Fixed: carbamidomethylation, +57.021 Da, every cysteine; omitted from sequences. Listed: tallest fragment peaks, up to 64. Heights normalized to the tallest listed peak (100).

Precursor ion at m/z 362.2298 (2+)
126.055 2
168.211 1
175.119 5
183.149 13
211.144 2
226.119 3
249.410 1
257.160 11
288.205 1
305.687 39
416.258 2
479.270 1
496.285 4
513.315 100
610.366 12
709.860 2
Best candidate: LPPQLR, tentative, 50% / IPPQLR, tentative, 50%
Identified fragments (first sequence):
175.119 → y1
288.205 → y2
416.258 → y3
513.315 → y4
257.160 → y4++
610.366 → y5
305.687 → y5++
211.144 → b2
496.285 → y4-NH3
183.149 → a2
226.119 → int(PQ)

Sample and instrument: This one is from Homo sapiens. The spectra were recorded with HCD fragmentation.